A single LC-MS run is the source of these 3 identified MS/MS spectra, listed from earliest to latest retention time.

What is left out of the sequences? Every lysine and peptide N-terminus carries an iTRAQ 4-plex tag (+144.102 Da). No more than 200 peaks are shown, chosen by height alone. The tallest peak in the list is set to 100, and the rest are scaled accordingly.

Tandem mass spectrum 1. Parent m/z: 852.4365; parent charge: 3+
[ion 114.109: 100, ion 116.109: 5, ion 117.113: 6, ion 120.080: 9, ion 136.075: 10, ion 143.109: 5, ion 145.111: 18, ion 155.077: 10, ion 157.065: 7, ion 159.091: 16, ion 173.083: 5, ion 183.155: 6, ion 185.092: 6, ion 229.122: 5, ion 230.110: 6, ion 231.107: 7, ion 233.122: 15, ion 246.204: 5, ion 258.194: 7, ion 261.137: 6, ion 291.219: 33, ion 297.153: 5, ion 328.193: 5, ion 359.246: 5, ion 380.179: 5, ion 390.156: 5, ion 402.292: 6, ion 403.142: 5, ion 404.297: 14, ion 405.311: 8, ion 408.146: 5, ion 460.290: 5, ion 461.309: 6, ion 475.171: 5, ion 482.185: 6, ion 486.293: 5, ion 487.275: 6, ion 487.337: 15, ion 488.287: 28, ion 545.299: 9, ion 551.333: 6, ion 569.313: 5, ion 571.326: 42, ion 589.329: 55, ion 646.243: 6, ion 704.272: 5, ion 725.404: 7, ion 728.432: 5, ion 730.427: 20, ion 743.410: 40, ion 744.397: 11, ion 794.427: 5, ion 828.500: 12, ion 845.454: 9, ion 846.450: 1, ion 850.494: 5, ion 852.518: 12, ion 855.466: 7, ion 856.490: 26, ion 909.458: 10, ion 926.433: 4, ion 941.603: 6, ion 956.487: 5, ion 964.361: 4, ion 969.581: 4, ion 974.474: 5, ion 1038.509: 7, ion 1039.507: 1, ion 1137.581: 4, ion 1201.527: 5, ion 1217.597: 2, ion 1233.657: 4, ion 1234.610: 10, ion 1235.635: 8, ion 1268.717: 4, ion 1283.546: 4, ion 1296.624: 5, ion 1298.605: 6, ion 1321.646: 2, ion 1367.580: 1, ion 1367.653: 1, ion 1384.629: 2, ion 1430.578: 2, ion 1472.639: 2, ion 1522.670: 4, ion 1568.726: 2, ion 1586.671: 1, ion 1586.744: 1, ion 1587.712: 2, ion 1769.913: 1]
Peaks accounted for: 291.219 [y1], 404.297 [y2], 551.333 [y3], 794.427 [y5], 909.458 [y6], 1038.509 [y7], 1201.527 [y8], 1298.605 [y9], 1472.639 [y11], 1586.744 [y12], 258.194 [b1], 359.246 [b2], 488.287 [b3], 589.329 [b4], 743.410 [b6], 856.490 [b7], 969.581 [b8], 487.337 [y3-CH4SO], 730.427 [y5-CH4SO], 845.454 [y6-CH4SO], 1137.581 [y8-CH4SO], 1234.610 [y9-CH4SO], 1321.646 [y10-CH4SO], 1367.653 [y10-H2O], 1568.726 [y12-H2O], 926.433 [y15-H2O++], 571.326 [b4-H2O], 725.404 [b6-H2O], 460.290 [a3], 828.500 [a7], 185.092 [internal-SP], 408.146 [internal-YED], 136.075 [immonium Y], 159.091 [immonium W], 145.111 [tag ion], 114.109 [tag reporter], 116.109 [tag reporter], 117.113 [tag reporter], 846.450 [y6-CH4SO isotope], 1039.507 [y7 isotope]
Match: LTETPGLINSSPYEDGWM[Oxidation]IK, 0.99
Precursor error: +0.3 ppm
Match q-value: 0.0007
Protein: Glycine cleavage system H protein (COLO4_17077, A0A1R3JEA1)
Location: 117-136

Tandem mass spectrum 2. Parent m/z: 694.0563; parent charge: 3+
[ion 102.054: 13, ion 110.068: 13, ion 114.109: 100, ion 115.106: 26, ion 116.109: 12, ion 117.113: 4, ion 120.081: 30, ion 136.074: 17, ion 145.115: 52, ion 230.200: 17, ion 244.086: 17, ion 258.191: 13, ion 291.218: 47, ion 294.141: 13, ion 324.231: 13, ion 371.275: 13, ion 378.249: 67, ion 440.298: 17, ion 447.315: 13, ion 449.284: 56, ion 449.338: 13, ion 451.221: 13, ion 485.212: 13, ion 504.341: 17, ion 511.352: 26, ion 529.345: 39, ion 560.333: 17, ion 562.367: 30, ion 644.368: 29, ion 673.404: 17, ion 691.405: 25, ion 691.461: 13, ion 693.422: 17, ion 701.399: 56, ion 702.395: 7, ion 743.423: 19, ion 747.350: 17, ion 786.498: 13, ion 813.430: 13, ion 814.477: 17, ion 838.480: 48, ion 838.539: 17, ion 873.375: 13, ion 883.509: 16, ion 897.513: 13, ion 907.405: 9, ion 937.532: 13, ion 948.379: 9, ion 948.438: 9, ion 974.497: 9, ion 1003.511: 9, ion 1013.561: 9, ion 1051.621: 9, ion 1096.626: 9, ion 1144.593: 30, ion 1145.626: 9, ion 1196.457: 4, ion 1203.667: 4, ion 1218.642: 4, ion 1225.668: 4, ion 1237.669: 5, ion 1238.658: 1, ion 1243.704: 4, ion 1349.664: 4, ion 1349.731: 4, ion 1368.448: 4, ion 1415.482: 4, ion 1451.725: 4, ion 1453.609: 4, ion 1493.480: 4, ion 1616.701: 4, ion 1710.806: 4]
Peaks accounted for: 291.218 [y1], 378.249 [y2], 449.284 [y3], 562.367 [y4], 691.405 [y5], 838.480 [y6], 937.532 [y7], 1051.621 [y8], 258.191 [b1], 371.275 [b2], 529.345 [b4], 673.404 [y5-H2O], 440.298 [b3-H2O], 511.352 [b4-H2O], 883.509 [b8-NH3], 1225.668 [b11-NH3], 230.200 [a1], 102.054 [immonium E], 120.081 [immonium F], 114.109 [tag reporter], 115.106 [tag reporter], 116.109 [tag reporter], 117.113 [tag reporter]
Match: IISANGLSENVFEIASK, 0.99
Precursor error: +0.7 ppm
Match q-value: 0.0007
Protein: Peptidase M1 alanyl aminopeptidase C-terminal domain-containing protein (COLO4_00113, A0A1R3L4N0)
Location: 81-97

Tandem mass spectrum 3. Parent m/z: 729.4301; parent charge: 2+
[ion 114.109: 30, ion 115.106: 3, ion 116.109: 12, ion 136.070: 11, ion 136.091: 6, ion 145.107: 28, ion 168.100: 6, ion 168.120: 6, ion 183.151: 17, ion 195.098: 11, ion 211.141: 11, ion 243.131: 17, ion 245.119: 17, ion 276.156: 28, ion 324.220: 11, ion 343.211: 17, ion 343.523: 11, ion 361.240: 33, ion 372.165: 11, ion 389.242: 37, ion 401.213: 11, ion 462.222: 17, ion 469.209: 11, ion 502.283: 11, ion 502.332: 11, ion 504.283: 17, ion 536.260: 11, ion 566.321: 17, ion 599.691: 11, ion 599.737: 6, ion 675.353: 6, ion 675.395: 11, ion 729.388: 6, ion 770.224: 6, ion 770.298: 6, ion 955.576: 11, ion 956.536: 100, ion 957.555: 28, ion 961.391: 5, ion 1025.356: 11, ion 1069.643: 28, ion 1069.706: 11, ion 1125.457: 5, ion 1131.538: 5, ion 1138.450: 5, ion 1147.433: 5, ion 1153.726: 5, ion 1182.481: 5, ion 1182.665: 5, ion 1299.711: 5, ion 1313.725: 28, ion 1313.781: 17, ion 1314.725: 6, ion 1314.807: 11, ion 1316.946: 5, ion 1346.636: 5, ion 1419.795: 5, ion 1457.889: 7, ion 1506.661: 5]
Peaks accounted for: 504.283 [y4], 956.536 [y8], 1069.643 [y9], 276.156 [b1], 389.242 [b2], 502.332 [b3], 245.119 [y2-NH3], 361.240 [a2], 1457.889 [parent], 114.109 [tag reporter], 115.106 [tag reporter], 116.109 [tag reporter], 957.555 [y8 isotope]
Match: MILPIIEELSR, 0.90
Precursor error: +0.8 ppm
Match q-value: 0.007
Protein: Thioredoxin (COLO4_09407, A0A1R3KC15)
Location: 109-119

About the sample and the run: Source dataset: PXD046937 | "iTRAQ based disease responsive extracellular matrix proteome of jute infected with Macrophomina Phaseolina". Organism: Corchorus olitorius. ECM proteins extracted with CaCl2 buffer from seedlings, acetone washed, trypsin digested, iTRAQ 4-plex labelled, pooled, SCX fractionated into 8 fractions, nanoLC-MS/MS on TripleTOF 6600 in IDA mode. The protease here was trypsin. The instrument was TripleTOF 6600.